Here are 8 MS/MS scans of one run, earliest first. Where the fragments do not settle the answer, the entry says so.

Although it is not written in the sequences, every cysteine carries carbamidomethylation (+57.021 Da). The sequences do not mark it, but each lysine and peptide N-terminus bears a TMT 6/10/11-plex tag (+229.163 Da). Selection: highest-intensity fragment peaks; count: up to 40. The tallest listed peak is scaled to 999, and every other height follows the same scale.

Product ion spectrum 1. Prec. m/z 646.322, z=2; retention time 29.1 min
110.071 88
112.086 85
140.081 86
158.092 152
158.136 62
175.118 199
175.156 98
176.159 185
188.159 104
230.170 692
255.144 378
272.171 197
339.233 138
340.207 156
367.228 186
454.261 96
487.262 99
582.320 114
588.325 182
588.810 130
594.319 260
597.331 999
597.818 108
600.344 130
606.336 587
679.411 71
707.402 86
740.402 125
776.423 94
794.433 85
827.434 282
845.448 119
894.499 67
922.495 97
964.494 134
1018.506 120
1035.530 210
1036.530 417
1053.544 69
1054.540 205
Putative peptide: HSGT[+79.9663]ISQPR
Confidence in the match: 0.98
PTMs: phosphorylation on T4
Bonds covered: 6 of 8
Precursor neutral mass: 1290.629 Da
Ions assigned:
175.12  y1
272.17  y2
487.26  y4
600.34  y5
367.23  b1
454.26  b2
158.09  y1-NH3
255.14  y2-NH3
740.40  y7-H3PO4
827.43  y8-H3PO4
594.32  b4-H3PO4
707.40  b5-H3PO4
794.43  b6-H3PO4
922.50  b7-H3PO4
339.23  a1
597.33  precursor-H3PO4++
110.07  imm. H
112.09  imm. R-NH3
230.17  cleaved tag

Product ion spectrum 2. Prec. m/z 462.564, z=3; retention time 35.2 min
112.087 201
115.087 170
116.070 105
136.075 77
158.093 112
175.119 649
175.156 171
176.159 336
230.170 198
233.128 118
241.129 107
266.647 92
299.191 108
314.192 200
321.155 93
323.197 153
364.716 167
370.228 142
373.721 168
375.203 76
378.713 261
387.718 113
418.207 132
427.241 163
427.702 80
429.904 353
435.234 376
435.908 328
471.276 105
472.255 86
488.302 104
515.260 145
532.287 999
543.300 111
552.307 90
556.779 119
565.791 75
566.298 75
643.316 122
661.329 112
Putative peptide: S[+79.9663]ATREPPYR
Confidence in the match: 0.85
Alternatives: SAT[+79.9663]REPPYR, probability 0.10
Localization is not certain.
PTMs: phosphorylation on S1
Bonds covered: 4 of 8
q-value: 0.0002
Precursor neutral mass: 1384.670 Da
Ions assigned for the leading candidate:
175.12  y1
435.23  y3
532.29  y4
266.65  y4++
661.33  y5
427.70  b5++
158.09  y1-NH3
321.16  y2-NH3
418.21  y3-NH3
515.26  y4-NH3
643.32  y5-H2O
370.23  b2-H3PO4
471.28  b3-H3PO4
314.19  b4-H3PO4++
378.71  b5-H3PO4++
427.24  b6-H3PO4++
429.90  precursor-H3PO4+++
112.09  imm. R-NH3
136.08  imm. Y
230.17  cleaved tag

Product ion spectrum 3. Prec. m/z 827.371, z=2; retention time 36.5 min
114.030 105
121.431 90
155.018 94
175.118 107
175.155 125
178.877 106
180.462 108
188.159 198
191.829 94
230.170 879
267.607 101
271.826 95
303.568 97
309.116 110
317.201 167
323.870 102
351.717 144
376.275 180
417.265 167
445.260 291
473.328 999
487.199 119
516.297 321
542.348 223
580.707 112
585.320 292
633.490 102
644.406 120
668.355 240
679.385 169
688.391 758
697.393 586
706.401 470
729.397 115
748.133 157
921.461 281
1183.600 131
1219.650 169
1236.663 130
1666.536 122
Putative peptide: SGAAS[+79.9663]M[+15.9949]PSS[+79.9663]PK
Confidence in the match: 0.60
Alternatives: SGAASM[+15.9949]PS[+79.9663]S[+79.9663]PK, probability 0.35
Localization is not certain.
Precursor neutral mass: 1652.727 Da
Ions assigned for the leading candidate:
376.28  y1
473.33  y2
317.20  b1
445.26  b3
516.30  b4
542.35  y3-H3PO4
585.32  b5-H3PO4
417.27  a3
230.17  cleaved tag

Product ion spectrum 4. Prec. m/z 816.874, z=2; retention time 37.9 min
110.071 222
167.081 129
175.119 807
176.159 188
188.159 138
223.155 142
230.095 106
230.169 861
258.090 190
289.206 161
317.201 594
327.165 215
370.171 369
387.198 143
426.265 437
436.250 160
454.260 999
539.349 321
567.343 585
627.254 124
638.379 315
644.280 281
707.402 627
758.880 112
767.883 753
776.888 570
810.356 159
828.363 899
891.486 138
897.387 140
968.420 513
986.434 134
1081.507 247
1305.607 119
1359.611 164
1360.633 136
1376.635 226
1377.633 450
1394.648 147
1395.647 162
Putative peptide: SHIAS[+79.9663]PSPCPDR
Confidence in the match: 0.95
PTMs: phosphorylation on S5
Bonds covered: 8 of 11
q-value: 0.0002
Precursor neutral mass: 1631.733 Da
Ions assigned:
175.12  y1
387.20  y3
644.28  y5
828.36  y7
317.20  b1
454.26  b2
567.34  b3
638.38  b4
370.17  y3-NH3
627.25  y5-NH3
810.36  y7-H2O
897.39  y8-H3PO4
968.42  y9-H3PO4
1081.51  y10-H3PO4
436.25  b2-H2O
707.40  b5-H3PO4
891.49  b7-H3PO4
289.21  a1
426.27  a2
539.35  a3
767.88  precursor-H3PO4++
230.10  internal-PC-CO
258.09  internal-PC
110.07  imm. H
230.17  cleaved tag

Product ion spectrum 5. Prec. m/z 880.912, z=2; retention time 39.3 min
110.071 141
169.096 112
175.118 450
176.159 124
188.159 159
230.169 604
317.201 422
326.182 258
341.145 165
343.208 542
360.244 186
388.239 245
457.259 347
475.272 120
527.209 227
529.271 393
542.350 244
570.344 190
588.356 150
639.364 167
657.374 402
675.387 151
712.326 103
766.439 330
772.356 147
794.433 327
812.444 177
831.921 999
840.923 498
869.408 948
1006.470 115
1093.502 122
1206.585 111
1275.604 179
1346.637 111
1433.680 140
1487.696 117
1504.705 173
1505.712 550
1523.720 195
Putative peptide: SASLS[+79.9663]HPGGEGEPAR
Confidence in the match: 0.70
Alternatives: SAS[+79.9663]LSHPGGEGEPAR, probability 0.30
Localization is not certain.
Precursor neutral mass: 1759.809 Da
Ions assigned for the leading candidate:
175.12  y1
343.21  y3
529.27  y5
772.36  y8
869.41  y9
1006.47  y10
317.20  b1
388.24  b2
475.27  b3
588.36  b4
326.18  y3-NH3
1275.60  y13-H3PO4
1346.64  y14-H3PO4
457.26  b3-H2O
570.34  b4-H2O
657.37  b5-H3PO4
794.43  b6-H3PO4
360.24  a2
831.92  precursor-H3PO4++
169.10  internal-PA
341.15  internal-PGGE
527.21  internal-PGGEGE
110.07  imm. H
230.17  cleaved tag

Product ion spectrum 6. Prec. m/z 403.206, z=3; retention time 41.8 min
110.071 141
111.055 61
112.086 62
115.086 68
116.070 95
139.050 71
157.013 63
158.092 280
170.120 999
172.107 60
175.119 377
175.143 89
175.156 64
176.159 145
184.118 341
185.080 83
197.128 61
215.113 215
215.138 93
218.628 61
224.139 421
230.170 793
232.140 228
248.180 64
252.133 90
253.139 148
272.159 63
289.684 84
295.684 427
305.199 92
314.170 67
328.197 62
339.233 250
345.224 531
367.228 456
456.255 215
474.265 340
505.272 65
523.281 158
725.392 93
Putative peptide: HS[+79.9663]SLELGR
Confidence in the match: 0.70
Alternatives: HSS[+79.9663]LELGR, probability 0.30
Localization is not certain.
Precursor neutral mass: 1206.596 Da
Ions assigned for the leading candidate:
175.12  y1
232.14  y2
345.22  y3
474.27  y4
367.23  b1
184.12  b1++
158.09  y1-NH3
215.11  y2-NH3
328.20  y3-NH3
456.26  y4-H2O
218.63  b2-H3PO4++
523.28  b3-H3PO4
339.23  a1
110.07  imm. H
112.09  imm. R-NH3
230.17  cleaved tag

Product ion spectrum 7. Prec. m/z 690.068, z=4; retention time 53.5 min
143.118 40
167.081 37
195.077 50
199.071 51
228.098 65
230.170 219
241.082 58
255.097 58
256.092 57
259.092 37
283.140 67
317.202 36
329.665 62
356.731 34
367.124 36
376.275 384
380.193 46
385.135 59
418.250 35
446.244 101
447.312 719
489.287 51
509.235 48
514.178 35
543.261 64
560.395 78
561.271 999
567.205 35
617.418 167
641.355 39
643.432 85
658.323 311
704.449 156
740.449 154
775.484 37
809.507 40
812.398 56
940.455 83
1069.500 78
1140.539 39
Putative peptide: SEDPPGQEAGS[+79.9663]EEEGSSASGLAK
Confidence in the match: 0.40
Alternatives: SEDPPGQEAGSEEEGS[+79.9663]SASGLAK, probability 0.30; SEDPPGQEAGSEEEGSS[+79.9663]ASGLAK, probability 0.30
Localization is not certain.
Precursor neutral mass: 2756.243 Da
Ions assigned for the leading candidate:
376.28  y1
447.31  y2
560.40  y3
617.42  y4
704.45  y5
775.48  y6
317.20  b1
446.24  b2
561.27  b3
658.32  b4
812.40  b6
940.46  b7
1069.50  b8
1140.54  b9
543.26  b3-H2O
418.25  a2
241.08  internal-EE-H2O
259.09  internal-EE
283.14  internal-PGQ
380.19  internal-PPGQ
509.24  internal-PPGQE
230.17  cleaved tag

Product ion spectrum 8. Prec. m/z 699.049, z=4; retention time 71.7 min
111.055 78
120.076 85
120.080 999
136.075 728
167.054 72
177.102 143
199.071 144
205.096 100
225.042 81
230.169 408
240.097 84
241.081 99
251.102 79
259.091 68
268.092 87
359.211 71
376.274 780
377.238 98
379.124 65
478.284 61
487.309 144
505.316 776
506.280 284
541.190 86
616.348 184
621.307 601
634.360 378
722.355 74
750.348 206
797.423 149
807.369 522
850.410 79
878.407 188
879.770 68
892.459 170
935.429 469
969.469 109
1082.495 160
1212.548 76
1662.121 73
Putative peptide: FEDEGAGFEES[+79.9663]SETGDYEEK
Confidence in the match: 0.40
Alternatives: FEDEGAGFEESS[+79.9663]ETGDYEEK, probability 0.35; FEDEGAGFEESSET[+79.9663]GDYEEK, probability 0.20
Localization is not certain.
Precursor neutral mass: 2792.167 Da
Ions assigned for the leading candidate:
376.27  y1
505.32  y2
634.36  y3
797.42  y4
969.47  y6
377.24  b1
506.28  b2
621.31  b3
750.35  b4
807.37  b5
878.41  b6
935.43  b7
1082.50  b8
487.31  y2-H2O
616.35  y3-H2O
478.28  a2
722.36  a4
850.41  a6
177.10  internal-GF-CO
205.10  internal-GF
241.08  internal-EE-H2O
259.09  internal-EE
120.08  imm. F
136.08  imm. Y
230.17  cleaved tag

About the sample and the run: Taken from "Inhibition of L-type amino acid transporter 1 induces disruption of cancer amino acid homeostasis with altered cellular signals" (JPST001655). The sample analysed here came from Homo sapiens. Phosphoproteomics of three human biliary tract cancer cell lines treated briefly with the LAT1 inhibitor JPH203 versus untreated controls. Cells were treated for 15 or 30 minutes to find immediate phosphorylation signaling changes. Experimental condition: material: biliary tract cancer cells; strain: KKU-100; time: 30 min; extract: Fe(III)-IMAC phosphopeptide enrichment. Protein digestion was performed with trypsin. Mass spectrometer used: Q Exactive.